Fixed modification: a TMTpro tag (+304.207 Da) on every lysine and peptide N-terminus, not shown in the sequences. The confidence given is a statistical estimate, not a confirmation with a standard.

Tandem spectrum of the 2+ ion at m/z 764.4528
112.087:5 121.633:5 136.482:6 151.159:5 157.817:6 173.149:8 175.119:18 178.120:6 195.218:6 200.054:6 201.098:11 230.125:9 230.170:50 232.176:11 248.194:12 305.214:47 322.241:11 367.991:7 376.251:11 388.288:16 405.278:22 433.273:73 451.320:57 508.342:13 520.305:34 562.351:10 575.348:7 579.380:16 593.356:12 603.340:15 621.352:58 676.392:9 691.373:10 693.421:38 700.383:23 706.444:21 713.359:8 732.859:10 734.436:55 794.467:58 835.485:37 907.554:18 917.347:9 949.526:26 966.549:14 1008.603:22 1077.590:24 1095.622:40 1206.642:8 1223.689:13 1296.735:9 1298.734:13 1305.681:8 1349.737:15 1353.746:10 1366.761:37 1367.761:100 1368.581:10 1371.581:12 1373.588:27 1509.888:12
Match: QSTITNQK
How sure: high, 99%
Modifications: only the fixed ones | Molecular formula: C53[13C]14H116N14[15N]4O21 | Calculated monoisotopic mass: 1526.8914 Da | Cleavages seen: 7 of 7 | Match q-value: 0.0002
What each peak is: 451.320: y(1); 579.380: y(2); 693.421: y(3); 794.467: y(4); 907.554: y(5); 1008.603: y(6); 1095.622: y(7); 433.273: b(1); 520.305: b(2); 621.352: b(3); 734.436: b(4); 835.485: b(5); 949.526: b(6); 1077.590: b(7); 562.351: y(2)-NH3; 676.392: y(3)-NH3; 603.340: b(3)-H2O; 405.278: a(1); 593.356: a(3); 706.444: a(4); 305.214: tag ion

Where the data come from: The specimen is from Mus musculus. Sample details: strain: C57BL/6J; genotype: wild type; mixed in run: ages 6, 15, 24 and 30 months. The digesting enzyme was trypsin. The data come from Orbitrap Fusion Lumos.